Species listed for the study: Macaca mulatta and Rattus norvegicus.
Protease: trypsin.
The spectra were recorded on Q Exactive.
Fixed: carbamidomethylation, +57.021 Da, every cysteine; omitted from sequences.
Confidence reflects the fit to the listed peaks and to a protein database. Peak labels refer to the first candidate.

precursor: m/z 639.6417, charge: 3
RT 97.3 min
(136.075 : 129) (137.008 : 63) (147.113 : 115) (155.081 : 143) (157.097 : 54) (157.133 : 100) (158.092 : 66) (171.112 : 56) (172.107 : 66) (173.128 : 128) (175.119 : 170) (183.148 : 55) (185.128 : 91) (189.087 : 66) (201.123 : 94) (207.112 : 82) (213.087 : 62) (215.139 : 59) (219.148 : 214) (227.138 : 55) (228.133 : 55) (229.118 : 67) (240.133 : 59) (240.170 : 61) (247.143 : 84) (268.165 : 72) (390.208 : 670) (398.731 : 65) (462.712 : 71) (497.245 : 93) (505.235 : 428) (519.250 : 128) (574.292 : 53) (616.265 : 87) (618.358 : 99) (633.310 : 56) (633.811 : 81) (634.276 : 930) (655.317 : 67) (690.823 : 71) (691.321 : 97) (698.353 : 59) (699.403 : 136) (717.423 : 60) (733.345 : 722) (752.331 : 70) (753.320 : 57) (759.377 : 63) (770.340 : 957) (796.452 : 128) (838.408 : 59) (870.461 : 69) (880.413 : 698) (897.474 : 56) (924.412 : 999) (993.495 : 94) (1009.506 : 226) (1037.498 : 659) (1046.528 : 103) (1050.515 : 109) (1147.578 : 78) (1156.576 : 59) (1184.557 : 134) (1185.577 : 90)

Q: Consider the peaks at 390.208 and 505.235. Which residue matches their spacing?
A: The gap is 115.027, which matches aspartate (D), residue mass 115.027.

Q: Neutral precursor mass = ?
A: First m/z − 1.00728, then × 3: 1915.903 Da.

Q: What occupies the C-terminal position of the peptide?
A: Residue: arginine (R).

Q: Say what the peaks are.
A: 175.119 -> y1; 390.208 -> y4; 505.235 -> y5; 634.276 -> y6; 733.345 -> y7; 880.413 -> y8; 993.495 -> y9; 1050.515 -> y10; 1147.578 -> y11; 574.292 -> y11^2+; 497.245 -> b5; 655.317 -> b7; 770.340 -> b8; 924.412 -> b10; 462.712 -> b10^2+; 1037.498 -> b11; 519.250 -> b11^2+; 1184.557 -> b12; 158.092 -> y1-17; 616.265 -> y6-18; 752.331 -> b8-18; 753.320 -> b8-17; 633.310 -> b13-18^2+; 633.811 -> b13-17^2+; 1009.506 -> a11; 1156.576 -> a12; 155.081 -> internal GP; 171.112 -> internal GL; 201.123 -> internal VE-28; 213.087 -> internal DP; 219.148 -> internal FV-28; 229.118 -> internal VE; 247.143 -> internal FV; 268.165 -> internal PGL

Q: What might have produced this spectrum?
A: RGPGESADPGLFVEDGTGR
Estimated probability: 99%
Also possible: none close